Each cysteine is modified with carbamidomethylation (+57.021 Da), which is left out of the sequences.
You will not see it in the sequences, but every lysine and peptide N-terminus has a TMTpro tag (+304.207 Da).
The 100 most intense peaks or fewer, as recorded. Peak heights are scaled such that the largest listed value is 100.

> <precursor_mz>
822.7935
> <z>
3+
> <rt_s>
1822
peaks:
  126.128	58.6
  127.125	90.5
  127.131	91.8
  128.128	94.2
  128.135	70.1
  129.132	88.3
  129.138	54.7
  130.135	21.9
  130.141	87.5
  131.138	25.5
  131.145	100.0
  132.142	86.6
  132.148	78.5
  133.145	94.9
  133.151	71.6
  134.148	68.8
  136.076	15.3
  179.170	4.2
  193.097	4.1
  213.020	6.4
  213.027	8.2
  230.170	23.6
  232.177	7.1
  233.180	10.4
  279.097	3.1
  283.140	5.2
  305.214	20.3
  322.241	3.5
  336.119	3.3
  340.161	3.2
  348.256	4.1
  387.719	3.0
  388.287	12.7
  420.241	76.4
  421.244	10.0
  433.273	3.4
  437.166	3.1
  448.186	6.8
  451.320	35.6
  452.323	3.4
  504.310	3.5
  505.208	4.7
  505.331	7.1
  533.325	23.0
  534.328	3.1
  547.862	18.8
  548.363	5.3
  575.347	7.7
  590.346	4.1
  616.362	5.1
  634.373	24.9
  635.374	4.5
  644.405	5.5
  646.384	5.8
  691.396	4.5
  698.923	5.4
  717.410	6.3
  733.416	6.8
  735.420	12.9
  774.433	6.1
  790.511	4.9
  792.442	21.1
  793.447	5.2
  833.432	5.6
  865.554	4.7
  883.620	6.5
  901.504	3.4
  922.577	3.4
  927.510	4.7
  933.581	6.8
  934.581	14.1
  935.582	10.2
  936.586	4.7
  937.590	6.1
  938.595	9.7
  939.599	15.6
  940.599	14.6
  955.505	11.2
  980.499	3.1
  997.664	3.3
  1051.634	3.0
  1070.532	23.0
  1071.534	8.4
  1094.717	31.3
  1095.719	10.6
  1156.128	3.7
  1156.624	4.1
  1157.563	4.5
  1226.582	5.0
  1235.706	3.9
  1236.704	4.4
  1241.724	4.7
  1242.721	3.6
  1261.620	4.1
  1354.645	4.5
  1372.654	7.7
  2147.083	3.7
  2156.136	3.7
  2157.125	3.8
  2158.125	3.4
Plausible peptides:
- DITTGYDSSQPNKK - 99%
Modifications: only the fixed ones
Molecular formula: C89[13C]21H179N21[15N]6O35
Calculated mass: 2465.3584 Da
Matched intensity: 85%
Observed mass: 2465.359 Da
Peak assignments: 131.145 (tag reporter); 133.145 (tag reporter); 128.128 (tag reporter); 127.131 (tag reporter); 127.125 (tag reporter); 129.132 (tag reporter); 130.141 (tag reporter); 132.142 (tag reporter); 132.148 (tag reporter); 420.241 (b1+); 133.151 (tag reporter); 128.135 (tag reporter); 134.148 (tag reporter); 126.128 (tag reporter); 129.138 (tag reporter); 451.320 (y1+); 1094.717 (y4+); 131.138 (tag reporter); 634.373 (b3+); 533.325 (b2+); 1070.532 (b7+); 130.135 (tag reporter); 792.442 (b5+); 305.214 (cleaved tag); 547.862 (y4++); 136.076 (imm. Y); 735.420 (b4+); 955.505 (b6+); 1095.719 (y4+ iso1); 421.244 (b1+ iso1); 1071.534 (b7+ iso1); 1372.654 (b10+); 505.331 (a2+); 883.620 (y2+); 717.410 (b4-H2O+); 774.433 (b5-H2O+); 644.405 (int. PNK); 698.923 (y7++); 548.363 (y4++ iso1); 793.447 (b5+ iso1); 616.362 (b3-H2O+); 1226.582 (b9-H2O+); 927.510 (a6+); 1354.645 (b10-H2O+); 1157.563 (b8+); 635.374 (b3+ iso1); 452.323 (y1+ iso1); 336.119 (int. GYD); 997.664 (y3+); 340.161 (int. QPN); 437.166 (int. TGYD); 534.328 (b2+ iso1); 279.097 (int. YD)

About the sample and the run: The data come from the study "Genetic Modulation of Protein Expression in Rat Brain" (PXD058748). The sample was taken from Rattus norvegicus. Sample conditions: material: whole brain. Cleavage enzyme: trypsin. Acquired on Orbitrap Fusion with HCD.